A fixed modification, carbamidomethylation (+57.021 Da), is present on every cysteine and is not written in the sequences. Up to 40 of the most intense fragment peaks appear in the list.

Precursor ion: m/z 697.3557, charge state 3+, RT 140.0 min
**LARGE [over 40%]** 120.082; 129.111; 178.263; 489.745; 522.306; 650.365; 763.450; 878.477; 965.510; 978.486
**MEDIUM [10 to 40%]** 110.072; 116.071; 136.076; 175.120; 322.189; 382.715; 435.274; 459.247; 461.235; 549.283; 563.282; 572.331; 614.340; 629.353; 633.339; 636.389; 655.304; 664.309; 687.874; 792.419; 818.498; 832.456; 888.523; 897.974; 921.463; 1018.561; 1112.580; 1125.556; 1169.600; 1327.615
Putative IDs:
  LAHHLGYEGFSDLQSIFR	0.99
Modified residues: none
Matched intensity: 72%
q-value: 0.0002
Species: Rhizobium etli
Order not shown by the fragments: L1-H3, I16-F17
Fragment assignments: 175.120 is y_1, 435.274 is y_3, 522.306 is y_4, 650.365 is y_5, 763.450 is y_6, 878.477 is y_7, 965.510 is y_8, 1112.580 is y_9, 1169.600 is y_10, 322.189 is b_3, 459.247 is b_4, 572.331 is b_5, 629.353 is b_6, 792.419 is b_7, 921.463 is b_8, 461.235 is b_8++, 978.486 is b_9, 489.745 is b_9++, 1125.556 is b_10, 563.282 is b_10++, 1327.615 is b_12, 664.309 is b_12++, 633.339 is y_5-NH3, 655.304 is b_12-H2O++, 110.072 is imm(H), 120.082 is imm(F), 136.076 is imm(Y)

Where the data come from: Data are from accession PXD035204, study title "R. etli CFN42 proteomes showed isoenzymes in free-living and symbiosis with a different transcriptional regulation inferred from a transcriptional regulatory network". The sample originates from Rhizobium etli CFN 42. Sample conditions: strain: CFN42; material: bacteroids from root nodules; setting: symbiosis with Phaseolus vulgaris; time: 18 days post-inoculation. Cleaved with trypsin. Instrument: LTQ, HCD.